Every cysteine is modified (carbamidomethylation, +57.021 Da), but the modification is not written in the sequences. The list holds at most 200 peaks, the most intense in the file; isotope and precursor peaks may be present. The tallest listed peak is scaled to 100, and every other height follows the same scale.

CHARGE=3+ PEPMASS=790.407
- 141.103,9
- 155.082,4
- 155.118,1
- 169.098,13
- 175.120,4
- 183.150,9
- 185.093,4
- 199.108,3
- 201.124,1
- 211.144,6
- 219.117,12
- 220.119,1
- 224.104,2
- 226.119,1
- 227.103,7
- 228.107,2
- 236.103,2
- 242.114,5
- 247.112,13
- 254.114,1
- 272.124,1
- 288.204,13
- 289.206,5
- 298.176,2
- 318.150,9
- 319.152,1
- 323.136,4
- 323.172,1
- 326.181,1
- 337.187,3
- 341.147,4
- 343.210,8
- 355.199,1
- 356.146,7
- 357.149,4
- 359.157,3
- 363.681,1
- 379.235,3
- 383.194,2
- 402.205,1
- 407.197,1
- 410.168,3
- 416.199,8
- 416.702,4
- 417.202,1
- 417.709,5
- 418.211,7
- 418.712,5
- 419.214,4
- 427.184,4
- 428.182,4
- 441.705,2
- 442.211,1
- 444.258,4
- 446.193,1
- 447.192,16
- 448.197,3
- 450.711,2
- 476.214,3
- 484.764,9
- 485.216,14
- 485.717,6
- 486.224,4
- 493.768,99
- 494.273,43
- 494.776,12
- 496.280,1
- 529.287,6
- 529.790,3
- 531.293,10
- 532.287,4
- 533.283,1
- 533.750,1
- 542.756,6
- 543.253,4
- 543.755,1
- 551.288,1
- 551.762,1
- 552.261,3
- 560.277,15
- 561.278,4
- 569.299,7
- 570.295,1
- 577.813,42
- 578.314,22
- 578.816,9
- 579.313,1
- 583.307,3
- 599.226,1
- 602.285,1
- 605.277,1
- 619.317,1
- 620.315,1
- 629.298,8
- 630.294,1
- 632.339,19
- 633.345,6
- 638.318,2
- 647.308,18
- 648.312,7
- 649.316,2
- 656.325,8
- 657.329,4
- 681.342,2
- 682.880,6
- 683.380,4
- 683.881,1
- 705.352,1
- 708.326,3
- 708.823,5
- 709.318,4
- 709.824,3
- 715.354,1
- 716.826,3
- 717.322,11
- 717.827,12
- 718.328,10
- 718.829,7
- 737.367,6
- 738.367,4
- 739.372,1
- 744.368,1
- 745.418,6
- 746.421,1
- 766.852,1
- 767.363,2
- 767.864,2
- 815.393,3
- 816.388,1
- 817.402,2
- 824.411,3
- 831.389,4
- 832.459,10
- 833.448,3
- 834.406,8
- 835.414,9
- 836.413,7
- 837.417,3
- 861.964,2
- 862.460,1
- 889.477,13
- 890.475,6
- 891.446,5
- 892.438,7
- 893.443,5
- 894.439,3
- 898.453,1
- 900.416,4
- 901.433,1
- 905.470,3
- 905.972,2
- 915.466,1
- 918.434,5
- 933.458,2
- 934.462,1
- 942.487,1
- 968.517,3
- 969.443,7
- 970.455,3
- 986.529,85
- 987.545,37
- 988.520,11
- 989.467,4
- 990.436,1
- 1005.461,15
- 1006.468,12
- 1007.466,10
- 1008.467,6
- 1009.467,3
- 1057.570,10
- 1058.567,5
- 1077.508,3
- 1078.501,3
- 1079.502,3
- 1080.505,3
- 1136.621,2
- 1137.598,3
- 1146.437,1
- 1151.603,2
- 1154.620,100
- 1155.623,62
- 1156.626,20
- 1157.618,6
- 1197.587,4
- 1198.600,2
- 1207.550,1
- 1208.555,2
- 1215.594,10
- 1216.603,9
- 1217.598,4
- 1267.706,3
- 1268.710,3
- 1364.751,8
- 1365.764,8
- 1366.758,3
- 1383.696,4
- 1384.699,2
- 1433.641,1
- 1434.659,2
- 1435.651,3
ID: M(+15.99)VAEISPSSSPLPAPGSLTSTPAR (almost certain, 99%)
Calculated monoisotopic mass: 2368.1944 Da
Intensity explained: 69%
Bond coverage: 21 of 23
Source protein: SH3 and cysteine-rich domain-containing protein (STAC, Q99469)
Protein positions: 75-98
Assignments:
* 141.103 = internal-PA-CO
* 155.082 = internal-PG
* 169.098 = internal-PA
* 175.120 = y(1)
* 183.150 = internal-PL-CO
* 185.093 = internal-SP
* 199.108 = internal-TP
* 201.124 = internal-IS
* 211.144 = internal-PL
* 219.117 = a(2)
* 220.119 = a(2) M+1
* 224.104 = internal-PGS-H2O
* 226.119 = internal-APG
* 242.114 = internal-PGS
* 247.112 = b(2)
* 254.114 = internal-SPS-H2O
* 272.124 = internal-SPS
* 298.176 = internal-ISP
* 318.150 = b(3)
* 319.152 = b(3) M+1
* 323.172 = internal-PAPG
* 326.181 = y(3)-NH3
* 343.210 = y(3)
* 355.199 = internal-PGSL
* 359.157 = internal-SPSS
* 379.235 = internal-PLPA
* 383.194 = b(4)-CH4SO
* 444.258 = y(4)
* 447.192 = b(4)
* 448.197 = b(4) M+1
* 484.764 = y(10)-H2O(2+)
* 493.768 = y(10)(2+)
* 494.273 = y(10)(2+) M+1
* 494.776 = y(10)(2+) M+2
* 496.280 = b(5)-CH4SO
* 529.287 = y(11)(2+)
* 529.790 = y(11)(2+) M+1
* 531.293 = y(5)
* 560.277 = b(5)
* 561.278 = b(5) M+1
* 569.299 = y(12)-NH3(2+)
* 577.813 = y(12)(2+)
* 578.314 = y(12)(2+) M+1
* 578.816 = y(12)(2+) M+2
* 579.313 = y(12)(2+) M+3
* 583.307 = b(6)-CH4SO
* 619.317 = a(6)
* 629.298 = b(6)-H2O
* 632.339 = y(6)
* 633.345 = y(6) M+1
* 647.308 = b(6)
* 648.312 = b(6) M+1
* 649.316 = b(6) M+2
* 682.880 = y(14)(2+)
* 683.380 = y(14)(2+) M+1
* 683.881 = y(14)(2+) M+2
* 744.368 = b(7)
* 745.418 = y(7)
* 746.421 = y(7) M+1
* 831.389 = b(8)
* 832.459 = y(8)
* 861.964 = y(18)(2+)
* 862.460 = y(18)(2+) M+1
* 889.477 = y(9)
* 890.475 = y(9) M+1
* 900.416 = b(9)-H2O
* 905.470 = y(19)(2+)
* 905.972 = y(19)(2+) M+1
* 918.434 = b(9)
* 968.517 = y(10)-H2O
* 986.529 = y(10)
* 1005.461 = b(10)
* 1006.468 = b(10) M+1
* 1007.466 = b(10) M+2
* 1008.467 = b(10) M+3
* 1057.570 = y(11)
* 1058.567 = y(11) M+1
* 1136.621 = y(12)-H2O
* 1137.598 = y(12)-NH3
* 1151.603 = b(12)-CH4SO
* 1154.620 = y(12)
* 1155.623 = y(12) M+1
* 1156.626 = y(12) M+2
* 1197.587 = b(12)-H2O
* 1198.600 = b(12)-H2O M+1
* 1215.594 = b(12)
* 1216.603 = b(12) M+1
* 1217.598 = b(12) M+2
* 1267.706 = y(13)
* 1268.710 = y(13) M+1
* 1364.751 = y(14)
* 1365.764 = y(14) M+1
* 1366.758 = y(14) M+2
* 1383.696 = b(14)
* 1384.699 = b(14) M+1

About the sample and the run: The sample under study is from Homo sapiens. Precursors were fragmented using HCD.